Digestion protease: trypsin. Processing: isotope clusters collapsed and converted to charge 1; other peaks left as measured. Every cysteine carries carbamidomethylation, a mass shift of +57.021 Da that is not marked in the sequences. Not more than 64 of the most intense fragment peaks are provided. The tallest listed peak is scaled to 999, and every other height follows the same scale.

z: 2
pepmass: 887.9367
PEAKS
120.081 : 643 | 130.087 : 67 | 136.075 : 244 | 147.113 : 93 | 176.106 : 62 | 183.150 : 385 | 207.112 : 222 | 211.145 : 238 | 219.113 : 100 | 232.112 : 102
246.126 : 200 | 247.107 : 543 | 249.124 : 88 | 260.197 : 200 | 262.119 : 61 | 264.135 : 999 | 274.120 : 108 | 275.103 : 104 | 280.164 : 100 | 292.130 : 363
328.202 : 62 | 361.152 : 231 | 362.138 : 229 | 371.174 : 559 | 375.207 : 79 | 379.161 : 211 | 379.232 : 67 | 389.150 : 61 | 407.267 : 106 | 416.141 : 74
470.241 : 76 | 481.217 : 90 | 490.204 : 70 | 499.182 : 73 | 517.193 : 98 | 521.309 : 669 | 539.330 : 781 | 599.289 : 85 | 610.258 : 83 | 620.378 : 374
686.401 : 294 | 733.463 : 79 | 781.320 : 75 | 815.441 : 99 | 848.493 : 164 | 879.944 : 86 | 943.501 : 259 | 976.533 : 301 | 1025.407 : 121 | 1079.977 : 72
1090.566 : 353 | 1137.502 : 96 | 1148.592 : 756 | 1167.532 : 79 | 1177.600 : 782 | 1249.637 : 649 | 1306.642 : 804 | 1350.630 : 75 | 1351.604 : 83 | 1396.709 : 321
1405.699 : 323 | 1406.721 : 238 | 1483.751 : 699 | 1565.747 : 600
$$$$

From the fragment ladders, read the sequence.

Precursor (2+) at m/z 887.9367: neutral mass 1773.859 Da.

y series (read from the C-terminus; start 19.018, water plus a proton):
y1 147.113: +128.095 = K
y2 260.197: +113.084 = L/I
y3 407.267: +147.070 = F
y4 521.309: +114.042 = N
y5 620.378: +99.069 = V
y6 733.463: +113.085 = L/I
y7 848.493: +115.030 = D
y8 976.533: +128.040 = Q
y10 1148.592: +172.059 = tentatively D + G, order unknown
y11 1249.637: +101.045 = T
y12 1396.709: +147.072 = F
y13 1483.751: +87.042 = S
Going from the last y ion to the whole peptide (MH+): 291.12 = tentatively Q + Y, order unknown

b ions: N-terminus first, starting mass one proton (1.007):
b2 292.130: +291.123 = tentatively Q + Y, order unknown
b3 379.161: +87.031 = S

Result: <291.123>SFT<172.059>QDLVNFLK, incomplete where a mass is shown. Read L as L or I.

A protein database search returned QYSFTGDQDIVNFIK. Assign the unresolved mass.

The gap of 291.123 is QY, calculated 291.122.
The gap of 172.059 is GD, calculated 172.048.
Its calculated mass is 1773.857 Da, and the precursor gives 1773.859.

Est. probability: 0.99
Peak labels:
a2	264.14
y10	1148.59
y13	1483.75
y4	521.31
y11	1249.64
imm F	120.08
y5	620.38
b2	292.13
y12	1396.71
y8	976.53
imm Y	136.08
b3-H2O	361.15
b3-NH3	362.14
b3	379.16
y2	260.20
y7	848.49
b2-H2O	274.12
y3	407.27
b2-NH3	275.10
b10-H2O	1137.50
y1	147.11
internal-FT	249.12
b5-NH3	610.26
y6	733.46
b7-H2O	781.32
internal-GDQD	416.14
y1-NH3	130.09
internal-NF	262.12